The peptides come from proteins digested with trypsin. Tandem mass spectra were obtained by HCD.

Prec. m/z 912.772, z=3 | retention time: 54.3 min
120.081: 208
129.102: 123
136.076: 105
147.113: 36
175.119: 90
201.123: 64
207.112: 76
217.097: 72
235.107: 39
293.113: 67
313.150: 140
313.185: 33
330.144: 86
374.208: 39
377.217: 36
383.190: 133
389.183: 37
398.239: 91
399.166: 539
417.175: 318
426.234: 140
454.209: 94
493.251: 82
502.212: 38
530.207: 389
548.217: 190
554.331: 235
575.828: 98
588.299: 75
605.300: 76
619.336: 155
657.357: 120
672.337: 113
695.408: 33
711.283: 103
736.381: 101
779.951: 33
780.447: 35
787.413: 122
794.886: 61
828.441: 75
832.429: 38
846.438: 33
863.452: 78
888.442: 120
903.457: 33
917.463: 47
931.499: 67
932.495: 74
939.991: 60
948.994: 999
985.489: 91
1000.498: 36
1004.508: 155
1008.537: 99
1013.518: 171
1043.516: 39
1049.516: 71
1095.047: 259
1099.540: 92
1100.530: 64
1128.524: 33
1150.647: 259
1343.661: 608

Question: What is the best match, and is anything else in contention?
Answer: [Gln->pyro-Glu]-QAFSMYEPGSALKPFGGPPGDELTTR [0.99]

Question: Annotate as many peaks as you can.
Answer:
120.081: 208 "imm. F"
129.102: 123 "none"
136.076: 105 "imm. Y"
147.113: 36 "none"
175.119: 90 "y1"
201.123: 64 "none"
207.112: 76 "internal FS-CO"
217.097: 72 "internal FS-H2O"
235.107: 39 "internal FS"
293.113: 67 "internal YE"
313.150: 140 "internal PGSA"
313.185: 33 "none"
330.144: 86 "b3"
374.208: 39 "none"
377.217: 36 "y3"
383.190: 133 "none"
389.183: 37 "a4"
398.239: 91 "none"
399.166: 539 "b4-H2O"
417.175: 318 "b4"
426.234: 140 "internal PGSAL"
454.209: 94 "none"
493.251: 82 "y9^2"
502.212: 38 "none"
530.207: 389 "b5-H2O"
548.217: 190 "b5"
554.331: 235 "internal PGSALK"
575.828: 98 "none"
588.299: 75 "none"
605.300: 76 "none"
619.336: 155 "y5"
657.357: 120 "none"
672.337: 113 "y13^2"
695.408: 33 "none"
711.283: 103 "b6"
736.381: 101 "y14^2"
779.951: 33 "none"
780.447: 35 "none"
787.413: 122 "none"
794.886: 61 "none"
828.441: 75 "y16^2"
832.429: 38 "none"
846.438: 33 "none"
863.452: 78 "y17-NH3^2"
888.442: 120 "y8"
903.457: 33 "none"
917.463: 47 "none"
931.499: 67 "none"
932.495: 74 "none"
939.991: 60 "y19-H2O^2"
948.994: 999 "y19^2"
985.489: 91 "y9"
1000.498: 36 "none"
1004.508: 155 "y20-H2O^2"
1008.537: 99 "none"
1013.518: 171 "y20^2"
1043.516: 39 "none"
1049.516: 71 "none"
1095.047: 259 "y21^2"
1099.540: 92 "y11"
1100.530: 64 "none"
1128.524: 33 "none"
1150.647: 259 "none"
1343.661: 608 "y13"

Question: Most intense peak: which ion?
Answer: Peak at m/z 948.994, assigned y19^2: the last 19 residues (PGSALKPFGGPPGDELTTR), charge 2+.

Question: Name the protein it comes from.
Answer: ARF GTPase-activating protein GIT1 (GIT1, Q9Y2X7), residues 505 to 530.